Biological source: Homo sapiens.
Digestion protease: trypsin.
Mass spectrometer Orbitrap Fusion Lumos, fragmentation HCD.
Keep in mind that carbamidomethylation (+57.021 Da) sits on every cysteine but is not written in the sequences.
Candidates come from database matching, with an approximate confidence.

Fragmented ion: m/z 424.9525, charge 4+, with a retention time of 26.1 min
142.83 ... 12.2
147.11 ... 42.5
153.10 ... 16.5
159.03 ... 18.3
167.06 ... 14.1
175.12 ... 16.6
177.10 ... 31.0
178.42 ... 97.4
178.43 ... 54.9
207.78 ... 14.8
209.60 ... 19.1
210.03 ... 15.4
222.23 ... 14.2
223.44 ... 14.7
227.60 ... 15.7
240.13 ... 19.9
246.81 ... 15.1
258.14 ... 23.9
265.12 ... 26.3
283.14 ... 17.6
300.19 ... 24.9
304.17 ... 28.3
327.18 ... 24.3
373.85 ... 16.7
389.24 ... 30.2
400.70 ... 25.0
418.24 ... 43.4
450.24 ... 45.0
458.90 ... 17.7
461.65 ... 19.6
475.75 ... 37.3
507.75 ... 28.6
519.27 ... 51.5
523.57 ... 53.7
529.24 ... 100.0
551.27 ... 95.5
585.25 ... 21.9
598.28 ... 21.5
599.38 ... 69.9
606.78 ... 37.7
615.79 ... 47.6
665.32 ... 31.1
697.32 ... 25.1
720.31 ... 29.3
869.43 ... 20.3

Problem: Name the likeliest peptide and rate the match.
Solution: VGFYESDVM(ox)GRGHAR
Chance of being right: 0.99
Also possible: none

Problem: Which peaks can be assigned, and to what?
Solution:
  175.12 y1 +R
  327.18 y6++
  400.70 y7++ +M(ox)
  450.24 y8++ +V
  507.75 y9++ +D
  551.27 y10++ +S
  615.79 y11++ +E
  697.32 y12++ +Y
  304.17 b3 +VGF
  418.24 y8-CH4SO++
  475.75 y9-CH4SO++
  519.27 y10-CH4SO++
  606.78 y11-H2O++
  665.32 y12-CH4SO++

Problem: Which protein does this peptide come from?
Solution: Alpha-2-macroglobulin (A2M, P01023), residues 705 to 719.

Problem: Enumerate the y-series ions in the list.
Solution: y1, y6, y7, y8, y9, y10, y11 and y12.

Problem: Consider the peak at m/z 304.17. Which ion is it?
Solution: The m/z 304.17 peak is b3, meaning the first 3 residues (VGF), charge 1+.

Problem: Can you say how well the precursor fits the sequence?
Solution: The calculated m/z equals 424.9520; accordingly, the error equals +1.3 ppm.